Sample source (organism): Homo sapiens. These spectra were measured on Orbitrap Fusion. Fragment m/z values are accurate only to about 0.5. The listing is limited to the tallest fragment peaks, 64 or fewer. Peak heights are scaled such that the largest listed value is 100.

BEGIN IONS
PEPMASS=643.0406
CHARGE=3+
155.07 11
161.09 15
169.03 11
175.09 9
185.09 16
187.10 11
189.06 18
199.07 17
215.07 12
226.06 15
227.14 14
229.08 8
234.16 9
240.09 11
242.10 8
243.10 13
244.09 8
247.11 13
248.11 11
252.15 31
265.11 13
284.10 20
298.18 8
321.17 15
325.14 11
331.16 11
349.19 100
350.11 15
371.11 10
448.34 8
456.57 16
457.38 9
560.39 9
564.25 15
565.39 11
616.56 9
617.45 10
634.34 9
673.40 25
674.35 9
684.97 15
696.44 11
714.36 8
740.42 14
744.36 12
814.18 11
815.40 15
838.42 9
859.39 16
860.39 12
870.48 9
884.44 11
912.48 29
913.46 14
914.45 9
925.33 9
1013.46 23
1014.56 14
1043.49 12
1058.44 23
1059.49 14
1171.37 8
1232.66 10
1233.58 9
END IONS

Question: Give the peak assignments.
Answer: y1 155.07 | y2 252.15 | y3 349.19 | y3²⁺ 175.09 | y4 448.34 | y6 673.40 | y7 744.36 | y8 815.40 | y9 912.48 | y12 1232.66 | y13²⁺ 684.97 | y16²⁺ 870.48 | b2 189.06 | b16²⁺ 838.42 | y2-H2O 234.16 | y3-H2O 331.16 | b3-H2O 284.10 | a2 161.09 | y3 isotope 350.11 | y6 isotope 674.35 | y9 isotope 913.46 | y12 isotope 1233.58

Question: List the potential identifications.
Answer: STLEQK[Label:13C(6)15N(2)]PSK[Label:13C(6)15N(2)]PAAPQVPPK[Label:13C(6)15N(2)]
Confidence: 99%

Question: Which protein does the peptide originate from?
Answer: CD2-associated protein (CD2AP, Q9Y5K6), residues 373 to 390.

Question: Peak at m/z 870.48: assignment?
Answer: That's y16²⁺ at m/z 870.48, in other words the last 16 residues (LEQKPSKPAAPQVPPK), charge 2+.